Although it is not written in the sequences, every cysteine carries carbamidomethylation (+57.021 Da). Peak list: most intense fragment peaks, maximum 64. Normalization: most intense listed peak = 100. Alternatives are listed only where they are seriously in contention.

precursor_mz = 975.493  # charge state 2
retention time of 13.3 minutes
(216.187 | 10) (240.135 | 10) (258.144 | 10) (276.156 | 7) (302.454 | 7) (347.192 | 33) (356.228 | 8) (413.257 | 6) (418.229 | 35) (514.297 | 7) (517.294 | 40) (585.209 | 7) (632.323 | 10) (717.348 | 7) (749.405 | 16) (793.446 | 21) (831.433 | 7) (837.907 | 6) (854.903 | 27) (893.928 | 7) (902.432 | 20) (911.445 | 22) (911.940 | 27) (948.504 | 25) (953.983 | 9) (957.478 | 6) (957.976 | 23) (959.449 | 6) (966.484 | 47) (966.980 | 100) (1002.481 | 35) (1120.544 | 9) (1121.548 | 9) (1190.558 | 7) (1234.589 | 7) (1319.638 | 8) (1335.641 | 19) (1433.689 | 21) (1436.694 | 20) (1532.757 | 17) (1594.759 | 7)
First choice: KLNGTTTNGDSTKDVAAEK
ID confidence: 0.99
Monoisotopic mass: 1948.9702 Da
Intensity explained: 82%
Protein: Enolase-phosphatase E1 (A0A7M7Q3N3)
Location: 573-591
Observed mass: 1948.971 Da
Interpreted peaks: 276.156 y2, 347.192 y3, 418.229 y4, 517.294 y5, 632.323 y6, 948.504 y9, 1120.544 y11, 1234.589 y12, 1335.641 y13, 1436.694 y14, 1594.759 y16, 854.903 y17(2+), 911.445 y18(2+), 356.228 b3, 413.257 b4, 514.297 b5, 1002.481 b10, 1190.558 b12, 1433.689 b14, 717.348 b14(2+), 1532.757 b15, 837.907 b17(2+), 902.432 b18(2+), 258.144 y2-18, 893.928 b18-17(2+), 966.484 precursor-18(2+), 966.980 precursor-17(2+), 911.940 y18(2+) 13C, 1121.548 y11 13C

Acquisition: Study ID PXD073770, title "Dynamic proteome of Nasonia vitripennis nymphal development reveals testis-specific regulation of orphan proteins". Sample from Nasonia vitripennis. Proteolysis: trypsin. The instrument in this experiment was Q Exactive HF.